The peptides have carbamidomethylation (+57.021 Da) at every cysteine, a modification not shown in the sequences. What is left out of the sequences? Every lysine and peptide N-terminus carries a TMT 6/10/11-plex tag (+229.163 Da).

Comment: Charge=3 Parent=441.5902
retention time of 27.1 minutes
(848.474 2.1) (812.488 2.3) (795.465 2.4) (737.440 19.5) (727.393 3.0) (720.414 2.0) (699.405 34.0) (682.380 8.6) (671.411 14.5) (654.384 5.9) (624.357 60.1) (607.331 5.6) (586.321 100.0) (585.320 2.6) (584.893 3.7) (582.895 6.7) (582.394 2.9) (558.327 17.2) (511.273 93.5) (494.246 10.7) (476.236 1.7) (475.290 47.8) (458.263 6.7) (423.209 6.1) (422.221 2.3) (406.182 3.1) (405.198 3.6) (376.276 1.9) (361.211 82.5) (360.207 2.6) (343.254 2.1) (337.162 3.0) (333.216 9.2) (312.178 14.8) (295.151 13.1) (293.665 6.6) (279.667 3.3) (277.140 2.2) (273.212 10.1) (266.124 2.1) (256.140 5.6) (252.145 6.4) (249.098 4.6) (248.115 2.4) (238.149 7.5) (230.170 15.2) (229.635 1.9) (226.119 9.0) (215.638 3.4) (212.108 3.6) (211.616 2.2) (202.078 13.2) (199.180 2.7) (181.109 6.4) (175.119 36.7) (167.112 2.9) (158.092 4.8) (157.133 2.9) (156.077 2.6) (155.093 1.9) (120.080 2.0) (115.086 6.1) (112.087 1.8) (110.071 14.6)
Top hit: MPQLLAQHR
ID confidence: 0.99
Modifications: only the fixed ones
Molecular formula: C55[13C]4H100N17[15N]O14S
Calculated mass: 1321.7492 Da
Precursor error: -0.3 ppm
Explained intensity: 77%
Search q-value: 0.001
Precursor neutral mass: 1321.749 Da
Order not shown by the fragments: A6-Q7
What each peak is:
110.071	imm. H
112.087	imm. R-NH3
158.092	y1-NH3
175.119	y1
212.108	y3-NH3++
226.119	PQ internal
230.170	tag ion
256.140	y4++
266.124	QH internal
295.151	y2-NH3
312.178	y2
333.216	a1
337.162	AQH internal
361.211	b1
423.209	y3-NH3
458.263	b2
494.246	y4-NH3
511.273	y4
558.327	a3
586.321	b3
607.331	y5-NH3
624.357	y5
671.411	a4
682.380	b4-NH3
699.405	b4
720.414	y6-NH3
737.440	y6
795.465	b5-NH3
812.488	b5
848.474	y7-NH3

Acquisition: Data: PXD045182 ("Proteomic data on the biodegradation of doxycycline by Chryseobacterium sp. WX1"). Material from Chryseobacterium sp. P567 was analysed. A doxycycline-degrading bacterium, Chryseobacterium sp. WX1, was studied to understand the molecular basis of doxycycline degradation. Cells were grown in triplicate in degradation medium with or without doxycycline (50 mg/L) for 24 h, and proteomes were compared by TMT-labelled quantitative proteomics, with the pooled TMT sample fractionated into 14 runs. Sample conditions: strain: WX1; material: cells; time: 24 h; medium: doxycycline degradation medium. The protein sample was treated with trypsin for digestion. MS instrument: Orbitrap Exploris 480 | fragmentation: HCD.